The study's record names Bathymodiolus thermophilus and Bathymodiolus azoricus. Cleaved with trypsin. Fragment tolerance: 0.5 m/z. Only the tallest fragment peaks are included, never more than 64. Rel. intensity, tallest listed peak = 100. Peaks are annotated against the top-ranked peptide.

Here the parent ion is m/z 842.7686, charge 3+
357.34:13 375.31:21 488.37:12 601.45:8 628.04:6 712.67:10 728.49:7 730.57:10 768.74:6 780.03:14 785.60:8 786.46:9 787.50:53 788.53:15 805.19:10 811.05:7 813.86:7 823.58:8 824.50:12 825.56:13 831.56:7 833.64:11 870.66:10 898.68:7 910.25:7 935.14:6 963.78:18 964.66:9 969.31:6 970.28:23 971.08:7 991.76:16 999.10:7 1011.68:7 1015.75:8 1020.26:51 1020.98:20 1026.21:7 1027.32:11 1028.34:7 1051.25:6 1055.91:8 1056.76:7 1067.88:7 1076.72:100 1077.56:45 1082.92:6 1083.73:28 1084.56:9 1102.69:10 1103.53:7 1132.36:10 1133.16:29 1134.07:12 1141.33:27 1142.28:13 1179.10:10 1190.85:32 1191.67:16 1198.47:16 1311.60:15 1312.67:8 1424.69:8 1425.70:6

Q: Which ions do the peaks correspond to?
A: b20^2+ = 1076.72 | y7 = 787.50 | b19^2+ = 1020.26 | b22^2+ = 1190.85 | b21^2+ = 1141.33 | y3 = 375.31 | b18^2+ = 963.78 | b11 = 1198.47 | b12 = 1311.60 | y7 iso1 = 788.53 | y14-H2O^2+ = 780.03 | y4 = 488.37 | b15-H2O^2+ = 805.19 | b21-H2O^2+ = 1132.36 | y10 = 1102.69 | b16^2+ = 870.66 | y6 = 730.57 | y9 = 1015.75 | y5 = 601.45 | b12 iso1 = 1312.67 | b13 = 1424.69 | b15^2+ = 813.86 | y10 iso1 = 1103.53 | b13 iso1 = 1425.70

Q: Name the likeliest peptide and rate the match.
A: GIPTYTSDDTFILSDLGELLEVK, near certain

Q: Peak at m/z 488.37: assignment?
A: m/z 488.37 is assigned as y4, that is, the last 4 residues (LEVK), charge 1+.